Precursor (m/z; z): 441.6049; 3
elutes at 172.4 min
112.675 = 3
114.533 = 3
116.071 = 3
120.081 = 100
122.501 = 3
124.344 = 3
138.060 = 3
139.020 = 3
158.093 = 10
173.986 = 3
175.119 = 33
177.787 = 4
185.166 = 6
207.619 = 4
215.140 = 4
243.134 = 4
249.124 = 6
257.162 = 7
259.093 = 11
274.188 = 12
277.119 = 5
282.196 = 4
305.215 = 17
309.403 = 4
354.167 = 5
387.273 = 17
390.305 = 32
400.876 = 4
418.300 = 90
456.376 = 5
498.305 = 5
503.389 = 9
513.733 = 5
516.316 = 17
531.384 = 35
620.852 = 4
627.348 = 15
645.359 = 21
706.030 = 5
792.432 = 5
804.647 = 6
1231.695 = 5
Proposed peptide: (tmtpro)-LLFEELVR
Confidence in the match: 99%
Modified residues: a TMTpro tag on the N-terminus | Precursor mass error: -0.1 ppm | Bond coverage: 7 of 7 | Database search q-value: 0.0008 | Organism: Mus musculus
Fragment annotation: 175.119 is y1 +R | 274.188 is y2 +V | 387.273 is y3 +L | 516.316 is y4 +E | 645.359 is y5 +E | 792.432 is y6 +F | 418.300 is b1 +(tmtpro)-L | 531.384 is b2 +L | 158.093 is y1-NH3 | 257.162 is y2-NH3 | 498.305 is y4-H2O | 627.348 is y5-H2O | 390.305 is a1 | 503.389 is a2 | 215.140 is int EL-CO | 243.134 is int EL | 249.124 is int FE-CO | 259.093 is int EE | 277.119 is int FE | 120.081 is imm. F | 305.215 is cleaved tag

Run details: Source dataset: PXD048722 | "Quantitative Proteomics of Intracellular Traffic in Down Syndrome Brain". Taxonomy: Mus musculus. Sample details: strain: Ts65Dn x B6C3F1 offspring; material: cerebral cortex synaptic fraction; extract: Triton-insoluble synaptic fraction. Protein cleavage by trypsin. Instrument used: Orbitrap Fusion.